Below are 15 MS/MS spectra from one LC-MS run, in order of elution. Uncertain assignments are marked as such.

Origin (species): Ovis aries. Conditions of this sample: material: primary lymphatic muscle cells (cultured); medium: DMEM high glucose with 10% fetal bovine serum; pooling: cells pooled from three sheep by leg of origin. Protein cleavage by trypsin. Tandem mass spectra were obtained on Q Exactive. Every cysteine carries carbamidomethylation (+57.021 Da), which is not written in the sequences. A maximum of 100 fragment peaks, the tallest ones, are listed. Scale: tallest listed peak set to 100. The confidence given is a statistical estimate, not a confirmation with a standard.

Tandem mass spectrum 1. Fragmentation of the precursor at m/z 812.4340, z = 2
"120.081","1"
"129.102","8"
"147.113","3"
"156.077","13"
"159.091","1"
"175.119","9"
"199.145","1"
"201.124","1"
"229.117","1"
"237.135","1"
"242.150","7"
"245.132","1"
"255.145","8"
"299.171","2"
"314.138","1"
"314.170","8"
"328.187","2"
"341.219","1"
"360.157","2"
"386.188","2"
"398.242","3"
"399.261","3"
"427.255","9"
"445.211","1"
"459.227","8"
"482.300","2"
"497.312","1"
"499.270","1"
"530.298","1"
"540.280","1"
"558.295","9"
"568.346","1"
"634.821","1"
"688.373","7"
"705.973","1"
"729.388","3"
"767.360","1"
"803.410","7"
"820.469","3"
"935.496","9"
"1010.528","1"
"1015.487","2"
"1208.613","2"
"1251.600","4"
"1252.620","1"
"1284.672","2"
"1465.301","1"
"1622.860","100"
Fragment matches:
mz,ion
175.119,y1 +R
530.298,y4 +NQI
688.373,y6 +AS
803.410,y7 +D
1015.487,y9 +PD
634.821,y11^2+ +PR
242.150,b2 +IQ
820.469,b7
935.496,b8 +D
1251.600,y11-NH3
1622.860,precursor
Possible identities:
1. IQIPRPDDASNQIR picked at isotope +1 [firm, 99%]
Chemical formula: C68H115N23O23; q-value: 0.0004

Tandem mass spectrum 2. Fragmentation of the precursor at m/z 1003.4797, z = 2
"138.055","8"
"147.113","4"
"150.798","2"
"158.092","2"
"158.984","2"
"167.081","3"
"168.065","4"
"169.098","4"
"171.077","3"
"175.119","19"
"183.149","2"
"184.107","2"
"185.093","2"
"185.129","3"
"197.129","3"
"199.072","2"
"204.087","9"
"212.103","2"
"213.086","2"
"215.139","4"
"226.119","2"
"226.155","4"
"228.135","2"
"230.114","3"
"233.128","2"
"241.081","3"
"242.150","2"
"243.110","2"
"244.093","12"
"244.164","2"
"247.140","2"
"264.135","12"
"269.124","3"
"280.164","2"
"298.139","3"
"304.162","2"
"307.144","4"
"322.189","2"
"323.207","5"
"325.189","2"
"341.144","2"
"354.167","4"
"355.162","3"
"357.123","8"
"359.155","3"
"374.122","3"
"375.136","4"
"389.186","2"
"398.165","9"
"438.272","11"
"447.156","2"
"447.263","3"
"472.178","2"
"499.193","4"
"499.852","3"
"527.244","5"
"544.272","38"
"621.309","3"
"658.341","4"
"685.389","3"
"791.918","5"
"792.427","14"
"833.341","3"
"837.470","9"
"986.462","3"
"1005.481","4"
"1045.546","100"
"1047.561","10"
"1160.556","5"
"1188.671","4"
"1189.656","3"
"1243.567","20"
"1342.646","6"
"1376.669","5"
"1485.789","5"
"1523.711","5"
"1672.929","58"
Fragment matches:
mz,ion
175.119,y1 +R
322.189,y2 +F
1045.546,y8
1160.556,y9 +D
244.093,b2 +EN
375.136,b3 +M
158.092,y1-NH3
357.123,b3-H2O
499.193,b5-H2O
341.144,internal-DPQ
Possible identities:
1. ENMAALQSDPQQQELFR picked at isotope +1 [speculative, 25%]

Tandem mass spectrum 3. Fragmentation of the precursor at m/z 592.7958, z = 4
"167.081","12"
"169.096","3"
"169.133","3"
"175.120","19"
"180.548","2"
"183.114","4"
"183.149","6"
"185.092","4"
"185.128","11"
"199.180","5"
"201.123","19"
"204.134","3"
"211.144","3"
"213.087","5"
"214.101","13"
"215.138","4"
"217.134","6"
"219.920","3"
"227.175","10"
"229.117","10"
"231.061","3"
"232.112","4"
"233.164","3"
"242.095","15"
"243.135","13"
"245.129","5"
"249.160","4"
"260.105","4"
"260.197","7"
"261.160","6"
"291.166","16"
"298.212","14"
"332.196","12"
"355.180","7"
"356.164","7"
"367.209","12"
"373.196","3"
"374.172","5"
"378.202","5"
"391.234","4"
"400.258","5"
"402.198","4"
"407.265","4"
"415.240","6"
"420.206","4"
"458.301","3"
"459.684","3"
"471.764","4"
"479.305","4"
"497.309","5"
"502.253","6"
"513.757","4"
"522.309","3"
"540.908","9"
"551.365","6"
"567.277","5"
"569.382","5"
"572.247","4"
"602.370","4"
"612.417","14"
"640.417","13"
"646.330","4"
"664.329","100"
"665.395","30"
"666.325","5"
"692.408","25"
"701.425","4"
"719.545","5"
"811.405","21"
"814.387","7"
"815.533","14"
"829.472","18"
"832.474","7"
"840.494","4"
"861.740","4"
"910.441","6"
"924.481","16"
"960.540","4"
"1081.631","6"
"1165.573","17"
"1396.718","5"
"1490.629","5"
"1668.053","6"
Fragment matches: none made
Possible identities: no confident match

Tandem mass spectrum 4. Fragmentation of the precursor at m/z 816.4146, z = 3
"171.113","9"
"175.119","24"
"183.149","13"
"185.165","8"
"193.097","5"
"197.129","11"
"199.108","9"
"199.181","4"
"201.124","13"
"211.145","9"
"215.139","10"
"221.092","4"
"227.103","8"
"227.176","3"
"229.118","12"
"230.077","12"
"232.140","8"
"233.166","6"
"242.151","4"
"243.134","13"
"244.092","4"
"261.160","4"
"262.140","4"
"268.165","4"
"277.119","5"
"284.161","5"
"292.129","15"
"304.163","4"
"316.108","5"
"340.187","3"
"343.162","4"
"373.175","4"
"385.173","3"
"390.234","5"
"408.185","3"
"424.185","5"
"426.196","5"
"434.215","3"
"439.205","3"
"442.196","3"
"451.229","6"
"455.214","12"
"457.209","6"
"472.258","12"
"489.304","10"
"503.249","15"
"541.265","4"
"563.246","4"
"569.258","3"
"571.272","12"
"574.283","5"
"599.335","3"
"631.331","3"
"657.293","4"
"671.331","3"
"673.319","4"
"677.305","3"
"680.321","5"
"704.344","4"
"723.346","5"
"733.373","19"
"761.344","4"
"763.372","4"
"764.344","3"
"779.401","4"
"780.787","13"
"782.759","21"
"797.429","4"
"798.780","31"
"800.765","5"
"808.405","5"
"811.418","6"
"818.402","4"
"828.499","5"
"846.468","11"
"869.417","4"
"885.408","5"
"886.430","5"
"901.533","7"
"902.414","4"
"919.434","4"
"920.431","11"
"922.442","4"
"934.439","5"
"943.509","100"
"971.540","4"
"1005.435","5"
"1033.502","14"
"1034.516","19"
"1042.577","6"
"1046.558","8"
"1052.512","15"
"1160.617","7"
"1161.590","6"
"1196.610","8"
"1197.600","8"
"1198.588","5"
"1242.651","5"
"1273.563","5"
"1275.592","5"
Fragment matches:
mz,ion
390.234,y4
489.304,y5 +V
733.373,y7 +ED
943.509,y9 +PI
472.258,y9^2+
1042.577,y10 +V
221.092,b2 +GY
292.129,b3 +A
563.246,b6 +AAE
761.344,b8 +PT
1273.563,b14-H2O
193.097,a2
244.092,internal-AN[+0.9840]G
340.187,internal-PIE
343.162,internal-AAAE
385.173,internal-PTAN[+0.9840]
442.196,internal-PTAN[+0.9840]G
455.214,internal-PIED
541.265,internal-PTAN[+0.9840]GV
Possible identities:
1. GYAAAEPTAN[+0.9840]GVSTLVPIEDVGSVK picked at isotope +1 [good, 90%]
Chemical formula: C107H172N26O39

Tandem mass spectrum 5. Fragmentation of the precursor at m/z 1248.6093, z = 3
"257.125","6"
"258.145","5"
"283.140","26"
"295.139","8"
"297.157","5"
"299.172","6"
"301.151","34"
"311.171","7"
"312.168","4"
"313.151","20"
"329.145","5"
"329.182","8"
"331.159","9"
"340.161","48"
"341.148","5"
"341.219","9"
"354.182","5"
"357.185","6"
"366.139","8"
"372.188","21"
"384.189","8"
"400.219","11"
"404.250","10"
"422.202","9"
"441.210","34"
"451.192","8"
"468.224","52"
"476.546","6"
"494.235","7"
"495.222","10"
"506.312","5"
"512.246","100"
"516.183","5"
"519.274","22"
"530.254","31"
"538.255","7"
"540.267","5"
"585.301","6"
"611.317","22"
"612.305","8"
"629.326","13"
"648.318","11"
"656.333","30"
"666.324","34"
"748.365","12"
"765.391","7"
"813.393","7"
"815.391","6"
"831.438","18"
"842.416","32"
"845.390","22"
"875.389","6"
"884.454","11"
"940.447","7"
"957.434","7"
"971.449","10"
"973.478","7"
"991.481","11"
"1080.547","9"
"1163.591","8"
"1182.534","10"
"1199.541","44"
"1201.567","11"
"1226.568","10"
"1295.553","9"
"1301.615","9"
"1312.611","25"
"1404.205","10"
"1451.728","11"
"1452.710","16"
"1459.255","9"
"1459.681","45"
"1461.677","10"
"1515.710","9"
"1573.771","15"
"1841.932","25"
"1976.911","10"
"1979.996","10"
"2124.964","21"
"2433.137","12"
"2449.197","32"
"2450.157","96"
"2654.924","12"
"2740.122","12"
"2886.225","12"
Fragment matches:
mz,ion
404.250,y4
519.274,y5 +D
656.333,y6 +H
842.416,y7 +W
971.449,y8 +E
1199.541,y10 +NN
1312.611,y11 +I
1459.681,y12 +F
2124.964,y17
2450.157,y20 +PEV
331.159,b4
530.254,b6 +QA
629.326,b7 +V
1182.534,y10-NH3
2433.137,y20-NH3
313.151,b4-H2O
441.210,b5-H2O
512.246,b6-H2O
611.317,b7-H2O
612.305,b7-NH3
257.125,internal-QQ
258.145,internal-AVS
283.140,internal-ATQ-H2O
299.172,internal-QAV
301.151,internal-ATQ
340.161,internal-PNQ
372.188,internal-AATQ
400.219,internal-TQAV
Possible identities:
1. SAATQAVPTPNQQPEVFYNQIFINNEWHDAVSK [good, 90%]
Chemical formula: C168H247N45O53; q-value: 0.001

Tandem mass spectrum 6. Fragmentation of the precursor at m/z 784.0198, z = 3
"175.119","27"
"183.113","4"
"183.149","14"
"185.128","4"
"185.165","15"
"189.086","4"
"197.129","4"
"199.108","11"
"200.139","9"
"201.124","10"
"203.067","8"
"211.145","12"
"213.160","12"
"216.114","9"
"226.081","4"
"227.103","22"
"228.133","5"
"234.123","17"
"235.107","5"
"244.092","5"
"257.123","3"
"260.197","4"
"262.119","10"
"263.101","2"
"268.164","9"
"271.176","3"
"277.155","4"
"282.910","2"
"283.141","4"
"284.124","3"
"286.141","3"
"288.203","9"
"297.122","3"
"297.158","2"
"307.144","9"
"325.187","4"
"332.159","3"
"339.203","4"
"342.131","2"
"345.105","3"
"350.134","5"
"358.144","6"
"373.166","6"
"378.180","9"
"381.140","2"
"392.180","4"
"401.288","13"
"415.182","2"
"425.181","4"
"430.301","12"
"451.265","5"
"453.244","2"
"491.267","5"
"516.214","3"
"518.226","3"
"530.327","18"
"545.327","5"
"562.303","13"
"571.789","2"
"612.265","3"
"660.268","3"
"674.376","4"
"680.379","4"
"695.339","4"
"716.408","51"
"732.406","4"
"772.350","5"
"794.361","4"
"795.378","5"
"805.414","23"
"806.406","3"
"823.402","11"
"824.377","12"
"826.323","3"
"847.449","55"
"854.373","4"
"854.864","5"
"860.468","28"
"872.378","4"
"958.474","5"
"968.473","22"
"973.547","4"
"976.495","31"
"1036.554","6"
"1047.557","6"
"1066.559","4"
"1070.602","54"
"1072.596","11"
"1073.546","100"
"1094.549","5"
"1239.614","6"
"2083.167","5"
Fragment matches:
mz,ion
175.119,y1 +R
288.203,y2 +L
401.288,y3 +L
530.327,y4 +E
716.408,y5 +W
847.449,y6 +M
976.495,y7 +E
1073.546,y8 +P
516.214,b5
271.176,y2-NH3
958.474,y7-H2O
854.373,b8-H2O
216.114,a2
342.131,internal-DPE
358.144,internal-PEM
Possible identities:
1. GWSGQENLSDSDPEMWELLR picked at isotope +1 [firm, 98%]
Chemical formula: C101H149N27O36S; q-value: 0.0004

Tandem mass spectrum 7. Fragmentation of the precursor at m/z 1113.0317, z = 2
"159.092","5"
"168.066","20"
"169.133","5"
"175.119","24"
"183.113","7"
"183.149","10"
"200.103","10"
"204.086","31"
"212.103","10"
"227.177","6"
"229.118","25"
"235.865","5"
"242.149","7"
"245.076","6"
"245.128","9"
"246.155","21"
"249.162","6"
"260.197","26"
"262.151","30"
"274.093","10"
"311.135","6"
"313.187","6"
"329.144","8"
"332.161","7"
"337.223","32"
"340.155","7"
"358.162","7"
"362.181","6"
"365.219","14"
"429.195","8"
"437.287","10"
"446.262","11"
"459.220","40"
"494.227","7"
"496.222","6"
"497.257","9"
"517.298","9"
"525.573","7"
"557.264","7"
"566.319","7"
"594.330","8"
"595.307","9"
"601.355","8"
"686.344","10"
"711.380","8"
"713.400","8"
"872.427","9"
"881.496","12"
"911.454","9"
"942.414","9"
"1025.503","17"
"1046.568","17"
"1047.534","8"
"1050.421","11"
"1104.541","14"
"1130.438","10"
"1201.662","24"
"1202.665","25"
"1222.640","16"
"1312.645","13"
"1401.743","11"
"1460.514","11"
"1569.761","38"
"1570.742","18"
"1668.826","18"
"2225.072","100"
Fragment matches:
mz,ion
260.197,y2 +LK
446.262,y4 +GE
517.298,y5 +A
1312.645,y12
1569.761,y14 +EQ
1668.826,y15 +V
229.118,b2 +ID
358.162,b3 +E
429.195,b4 +A
557.264,b5 +Q
1050.421,b9
340.155,b3-H2O
1104.541,precursor-NH3^2+
2225.072,precursor
311.135,internal-EAQ-H2O
313.187,internal-QAL
329.144,internal-EAQ
Possible identities:
1. IDEAQVEQDAQALFQAGELK, carrying a sodium ion in place of a proton (+21.982 Da) at an undetermined site [good, 90%]

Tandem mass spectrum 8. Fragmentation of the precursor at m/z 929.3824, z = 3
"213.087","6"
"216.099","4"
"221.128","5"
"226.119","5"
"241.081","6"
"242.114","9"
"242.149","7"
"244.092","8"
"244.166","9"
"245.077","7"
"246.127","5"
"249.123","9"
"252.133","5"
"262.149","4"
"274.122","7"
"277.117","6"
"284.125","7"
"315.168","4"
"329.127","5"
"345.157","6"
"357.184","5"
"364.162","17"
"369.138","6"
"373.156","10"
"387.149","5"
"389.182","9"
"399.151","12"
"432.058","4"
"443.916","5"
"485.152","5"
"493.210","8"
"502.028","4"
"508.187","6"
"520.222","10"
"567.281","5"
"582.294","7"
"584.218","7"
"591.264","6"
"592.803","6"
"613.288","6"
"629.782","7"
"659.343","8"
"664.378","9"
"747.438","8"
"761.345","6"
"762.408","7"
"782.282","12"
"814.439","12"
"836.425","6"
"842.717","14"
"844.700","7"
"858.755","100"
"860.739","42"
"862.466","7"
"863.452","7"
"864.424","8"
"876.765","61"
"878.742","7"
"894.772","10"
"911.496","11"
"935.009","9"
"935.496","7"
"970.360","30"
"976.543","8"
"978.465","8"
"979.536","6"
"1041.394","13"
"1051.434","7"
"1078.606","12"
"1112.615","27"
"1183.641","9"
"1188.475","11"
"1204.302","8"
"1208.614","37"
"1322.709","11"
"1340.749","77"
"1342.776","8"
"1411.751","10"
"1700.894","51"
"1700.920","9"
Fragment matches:
mz,ion
364.162,y3 +CGK
493.210,y4 +E
782.282,y6 +CE
970.360,y8 +ST
1041.394,y9 +A
1188.475,y10 +F
387.149,b3 +EEQ
241.081,b2-H2O
369.138,b3-H2O
Possible identities:
1. EEQPYCVACFEALFASTCEECGK picked at isotope +1 [good, 90%]
Chemical formula: C117H173N29O42S4; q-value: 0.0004

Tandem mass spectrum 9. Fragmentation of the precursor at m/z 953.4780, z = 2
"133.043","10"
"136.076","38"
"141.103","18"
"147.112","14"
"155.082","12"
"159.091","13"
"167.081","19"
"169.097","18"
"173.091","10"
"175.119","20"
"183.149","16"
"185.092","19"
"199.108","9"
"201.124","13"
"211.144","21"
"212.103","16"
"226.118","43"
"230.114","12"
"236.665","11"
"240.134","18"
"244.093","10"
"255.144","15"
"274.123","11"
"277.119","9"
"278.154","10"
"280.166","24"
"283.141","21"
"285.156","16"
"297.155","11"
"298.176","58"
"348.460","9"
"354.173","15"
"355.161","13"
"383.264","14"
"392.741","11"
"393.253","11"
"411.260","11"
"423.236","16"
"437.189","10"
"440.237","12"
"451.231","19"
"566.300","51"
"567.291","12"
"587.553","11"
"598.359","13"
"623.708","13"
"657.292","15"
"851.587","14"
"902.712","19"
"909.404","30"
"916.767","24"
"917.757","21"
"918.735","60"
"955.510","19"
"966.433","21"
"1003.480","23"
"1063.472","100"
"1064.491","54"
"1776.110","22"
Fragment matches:
mz,ion
147.112,y1 +K
278.154,y2 +M
909.404,y7
966.433,y8 +G
1063.472,y9 +P
211.144,b2 +LP
298.176,b3 +S
411.260,b4 +L
280.166,b3-H2O
393.253,b4-H2O
183.149,a2
383.264,a4
285.156,internal-LGN
657.292,internal-PGPFEE
Possible identities:
1. LPSLLGNFPGPFEEEMK picked at isotope +1 [firm, 98%]
Chemical formula: C88H133N19O26S; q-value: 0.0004

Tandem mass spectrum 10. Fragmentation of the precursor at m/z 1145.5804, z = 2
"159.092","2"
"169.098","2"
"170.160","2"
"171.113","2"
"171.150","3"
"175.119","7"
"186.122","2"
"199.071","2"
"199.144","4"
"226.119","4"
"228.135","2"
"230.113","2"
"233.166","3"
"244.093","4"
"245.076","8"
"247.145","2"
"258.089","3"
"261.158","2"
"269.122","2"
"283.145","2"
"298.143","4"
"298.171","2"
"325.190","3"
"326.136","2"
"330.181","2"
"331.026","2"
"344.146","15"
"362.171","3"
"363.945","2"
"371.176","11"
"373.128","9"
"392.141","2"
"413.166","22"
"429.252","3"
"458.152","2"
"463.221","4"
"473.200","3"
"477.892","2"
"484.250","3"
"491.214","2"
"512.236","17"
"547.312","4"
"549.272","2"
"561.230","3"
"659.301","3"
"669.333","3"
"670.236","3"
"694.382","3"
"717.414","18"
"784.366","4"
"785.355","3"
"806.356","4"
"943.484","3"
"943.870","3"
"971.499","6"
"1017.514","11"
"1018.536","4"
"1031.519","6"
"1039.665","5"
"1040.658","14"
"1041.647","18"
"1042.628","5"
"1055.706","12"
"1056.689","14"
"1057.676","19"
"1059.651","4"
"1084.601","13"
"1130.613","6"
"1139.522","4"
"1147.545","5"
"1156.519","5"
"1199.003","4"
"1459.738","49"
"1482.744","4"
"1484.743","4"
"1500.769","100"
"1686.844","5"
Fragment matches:
mz,ion
547.312,y5
717.414,y7 +GI
1017.514,y10 +GQN[+0.9840]
1130.613,y11 +L
1500.769,y14 +PCI
245.076,b2 +ED
344.146,b3 +V
491.214,b4 +F
943.484,y9-NH3
1482.744,y14-H2O
326.136,b3-H2O
473.200,b4-H2O
463.221,a4
362.171,internal-DVF
371.176,internal-PCI
Possible identities:
1. EDVFLSVPCILGQN[+0.9840]GISDVVK [good, 90%]
Chemical formula: C101H164N24O34S

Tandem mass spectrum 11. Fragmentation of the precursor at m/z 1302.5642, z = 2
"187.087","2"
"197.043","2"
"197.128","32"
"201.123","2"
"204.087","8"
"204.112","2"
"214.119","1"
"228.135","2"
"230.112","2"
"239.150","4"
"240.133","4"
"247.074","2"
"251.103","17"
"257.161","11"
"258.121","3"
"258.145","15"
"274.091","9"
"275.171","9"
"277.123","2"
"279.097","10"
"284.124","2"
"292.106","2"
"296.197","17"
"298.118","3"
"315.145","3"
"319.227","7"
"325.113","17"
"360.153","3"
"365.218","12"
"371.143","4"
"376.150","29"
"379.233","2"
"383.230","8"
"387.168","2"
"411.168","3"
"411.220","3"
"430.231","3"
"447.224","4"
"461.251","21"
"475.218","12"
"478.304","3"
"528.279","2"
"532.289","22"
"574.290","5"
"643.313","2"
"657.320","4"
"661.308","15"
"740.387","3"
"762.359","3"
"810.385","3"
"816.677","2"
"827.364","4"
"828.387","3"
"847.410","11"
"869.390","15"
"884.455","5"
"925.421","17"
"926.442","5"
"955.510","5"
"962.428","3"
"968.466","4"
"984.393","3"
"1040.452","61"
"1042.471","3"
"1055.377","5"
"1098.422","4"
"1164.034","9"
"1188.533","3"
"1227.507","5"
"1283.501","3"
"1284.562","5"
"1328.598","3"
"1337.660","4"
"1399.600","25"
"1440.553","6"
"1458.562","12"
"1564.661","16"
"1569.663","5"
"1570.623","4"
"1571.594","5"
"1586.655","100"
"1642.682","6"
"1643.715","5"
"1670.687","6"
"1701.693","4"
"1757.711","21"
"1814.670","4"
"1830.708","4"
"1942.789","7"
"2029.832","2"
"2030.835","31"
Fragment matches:
mz,ion
275.171,y2 +QK
461.251,y3 +W
532.289,y4 +A
847.410,y6 +WE
962.428,y7 +D
1564.661,y12
1830.708,y14 +E[+21.9819]D
2030.835,y16 +SI
279.097,b2 +DY
376.150,b3 +P
475.218,b4 +V
574.290,b5 +V
661.308,b6 +S
925.421,b8 +IE[+21.9819]
1040.452,b9 +D
1284.562,b11 +PF
1399.600,b12 +D
1642.682,b14 +QD
1757.711,b15 +D
257.161,y2-H2O
258.145,y2-NH3
643.313,b6-H2O
251.103,a2
447.224,a4
197.128,internal-PV
201.123,internal-SI
258.121,internal-AW
296.197,internal-PVV
315.145,internal-WQ
360.153,internal-DPF
383.230,internal-PVVS
387.168,internal-WEA
Possible identities:
1. DYPVVSIEDPFDQDDWEAWQK and a sodium ion in place of a proton (+21.982 Da), position not fixed by the fragments [good, 90%]

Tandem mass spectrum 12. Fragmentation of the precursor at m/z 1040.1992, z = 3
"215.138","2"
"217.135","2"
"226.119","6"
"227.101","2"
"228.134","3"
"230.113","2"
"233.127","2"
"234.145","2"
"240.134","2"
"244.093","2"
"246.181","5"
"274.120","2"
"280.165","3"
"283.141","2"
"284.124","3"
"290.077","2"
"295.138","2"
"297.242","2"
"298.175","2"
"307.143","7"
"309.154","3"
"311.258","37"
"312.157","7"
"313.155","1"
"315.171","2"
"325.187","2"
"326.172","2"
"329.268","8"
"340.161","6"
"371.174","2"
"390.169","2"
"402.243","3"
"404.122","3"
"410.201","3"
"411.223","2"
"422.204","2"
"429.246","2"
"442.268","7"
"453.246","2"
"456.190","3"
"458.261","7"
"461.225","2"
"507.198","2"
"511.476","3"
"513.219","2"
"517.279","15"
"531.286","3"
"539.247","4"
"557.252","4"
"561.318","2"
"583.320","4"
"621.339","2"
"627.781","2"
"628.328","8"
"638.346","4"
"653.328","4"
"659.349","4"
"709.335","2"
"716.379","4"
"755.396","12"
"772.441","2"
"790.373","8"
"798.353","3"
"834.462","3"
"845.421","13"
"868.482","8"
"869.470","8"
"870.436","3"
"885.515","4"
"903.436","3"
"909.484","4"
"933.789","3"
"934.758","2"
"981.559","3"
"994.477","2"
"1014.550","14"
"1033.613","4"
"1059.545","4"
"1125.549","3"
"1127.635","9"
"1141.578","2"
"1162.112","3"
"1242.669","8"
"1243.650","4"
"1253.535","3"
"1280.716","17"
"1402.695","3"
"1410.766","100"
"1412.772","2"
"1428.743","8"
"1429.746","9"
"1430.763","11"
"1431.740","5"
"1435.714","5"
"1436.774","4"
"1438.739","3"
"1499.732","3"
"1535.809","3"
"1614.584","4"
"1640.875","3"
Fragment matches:
mz,ion
402.243,y3 +LNR
531.286,y4 +E
659.349,y5 +Q
772.441,y6 +L
885.515,y7 +L
1014.550,y8 +E
1127.635,y9 +L
1242.669,y10 +D
1410.766,y12 +PA
1640.875,y14 +TE
755.396,y6-NH3
868.482,y7-NH3
1499.732,y26-H2O^2+
280.165,internal-VPT-H2O
284.124,internal-PAD
298.175,internal-VPT
390.169,internal-EM[+15.9949]L
557.252,internal-PTQTE
Possible identities:
1. VMSEM[+15.9949]LTELVPTQTEPADLELLQELNR picked at isotope +3 [tentative, 45%]
2. VM[+15.9949]SEMLTELVPTQTEPADLELLQELNR picked at isotope +3 [speculative, 35%]
3. VMSEMLTELVP[+15.9949]TQTEPADLELLQELNR picked at isotope +3 [speculative, 5%]
Same sequence; the site is what is uncertain.

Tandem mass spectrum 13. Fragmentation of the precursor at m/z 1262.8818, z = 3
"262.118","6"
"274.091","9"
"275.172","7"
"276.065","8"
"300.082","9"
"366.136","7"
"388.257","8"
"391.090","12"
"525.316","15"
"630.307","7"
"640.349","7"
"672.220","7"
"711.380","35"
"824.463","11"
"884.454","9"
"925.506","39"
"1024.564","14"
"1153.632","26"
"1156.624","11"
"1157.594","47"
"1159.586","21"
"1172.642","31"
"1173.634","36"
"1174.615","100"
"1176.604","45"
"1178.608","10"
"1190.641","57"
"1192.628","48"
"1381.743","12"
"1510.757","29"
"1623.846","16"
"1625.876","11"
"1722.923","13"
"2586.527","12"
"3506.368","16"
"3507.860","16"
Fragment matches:
mz,ion
275.172,y2 +QK
388.257,y3 +I
525.316,y4 +H
640.349,y5 +D
711.380,y6 +A
824.463,y7 +I
925.506,y8 +T
1024.564,y9 +V
1153.632,y10 +E
1381.743,y12 +DL
1510.757,y13 +E
1623.846,y14 +L
1722.923,y15 +V
276.065,b2 +DC
391.090,b3 +D
672.220,b6-H2O
Possible identities:
1. DCDPTTGEADDEGYEDEYVLEDLEVTIADHIQK picked at isotope +2 [good, 90%]
Chemical formula: C159H238N38O67S; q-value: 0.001

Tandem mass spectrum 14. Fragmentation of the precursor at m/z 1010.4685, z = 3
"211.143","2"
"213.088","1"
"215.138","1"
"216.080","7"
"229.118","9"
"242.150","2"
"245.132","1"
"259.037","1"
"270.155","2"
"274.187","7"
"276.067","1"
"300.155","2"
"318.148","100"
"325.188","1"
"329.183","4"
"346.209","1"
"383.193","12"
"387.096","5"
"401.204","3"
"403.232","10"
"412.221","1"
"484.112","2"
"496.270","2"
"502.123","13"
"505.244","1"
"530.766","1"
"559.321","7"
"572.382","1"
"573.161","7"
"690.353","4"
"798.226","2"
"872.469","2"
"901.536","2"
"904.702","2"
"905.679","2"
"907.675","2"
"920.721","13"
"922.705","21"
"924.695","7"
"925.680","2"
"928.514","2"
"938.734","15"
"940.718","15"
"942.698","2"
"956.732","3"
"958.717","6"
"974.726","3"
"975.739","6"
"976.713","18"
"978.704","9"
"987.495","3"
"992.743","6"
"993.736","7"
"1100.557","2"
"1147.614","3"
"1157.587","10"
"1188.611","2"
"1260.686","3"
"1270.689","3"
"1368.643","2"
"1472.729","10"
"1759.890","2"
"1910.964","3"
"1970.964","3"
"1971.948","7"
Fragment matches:
mz,ion
346.209,y3 +QAK
572.382,y5 +LL
901.536,y8 +TVE
1147.614,y10 +MD
1260.686,y11 +L
276.067,b2 +CD
387.096,b3 +Q[-17.0265]
502.123,b4 +D
573.161,b5 +A
329.183,y3-NH3
484.112,b4-H2O
798.226,b7-NH3
Possible identities:
1. CDQ[-17.0265]DAQNPLSAGLQGACLMDTVELLQAK [tentative, 40%]

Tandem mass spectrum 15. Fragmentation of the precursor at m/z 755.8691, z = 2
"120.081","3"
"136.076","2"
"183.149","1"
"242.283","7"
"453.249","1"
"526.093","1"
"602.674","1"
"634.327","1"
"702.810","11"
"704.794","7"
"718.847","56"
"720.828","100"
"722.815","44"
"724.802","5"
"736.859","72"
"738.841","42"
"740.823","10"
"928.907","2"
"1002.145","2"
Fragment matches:
mz,ion
453.249,b4
120.081,imm. F
136.076,imm. Y
Possible identities:
1. QPNIYQAVNFCR picked at isotope +1 [speculative, 25%]